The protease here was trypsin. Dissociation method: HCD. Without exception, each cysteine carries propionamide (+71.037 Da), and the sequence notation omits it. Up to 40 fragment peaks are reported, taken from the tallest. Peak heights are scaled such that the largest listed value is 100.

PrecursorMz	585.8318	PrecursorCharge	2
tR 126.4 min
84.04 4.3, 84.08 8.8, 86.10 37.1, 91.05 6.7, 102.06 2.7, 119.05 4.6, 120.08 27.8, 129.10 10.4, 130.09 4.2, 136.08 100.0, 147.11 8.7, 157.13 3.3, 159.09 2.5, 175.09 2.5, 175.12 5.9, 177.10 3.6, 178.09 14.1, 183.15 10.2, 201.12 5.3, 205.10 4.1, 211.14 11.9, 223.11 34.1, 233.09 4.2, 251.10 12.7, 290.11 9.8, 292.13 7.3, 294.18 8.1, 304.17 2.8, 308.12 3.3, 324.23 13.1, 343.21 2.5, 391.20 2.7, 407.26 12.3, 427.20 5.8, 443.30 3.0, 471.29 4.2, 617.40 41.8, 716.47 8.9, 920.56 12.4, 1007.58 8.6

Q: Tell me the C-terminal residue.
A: Lysine [K].

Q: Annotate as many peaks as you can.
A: y1 at 147.11 | y2 at 294.18 | y3 at 407.26 | y5 at 617.40 | y6 at 716.47 | y8 at 920.56 | y9 at 1007.58 | b2 at 251.10 | b3 at 308.12 | y1-H2O at 129.10 | y1-NH3 at 130.09 | b2-H2O at 233.09 | b3-H2O at 290.11 | a2 at 223.11 | int. GF-CO at 177.10 | int. PI-CO at 183.15 | int. GF at 205.10 | int. PI at 211.14 | int. SGF at 292.13 | int. GFV at 304.17 | int. PIL at 324.23 | int. SGFV at 391.20 | int. PILF at 471.29 | immonium K-NH3 at 84.08 | immonium L/I at 86.10 | immonium F at 120.08 | immonium Y at 136.08

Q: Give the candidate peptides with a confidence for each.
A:
  YSGFVPILFK - 0.99

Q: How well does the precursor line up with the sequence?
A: +0.5 ppm, based on a calculated m/z of 585.8315.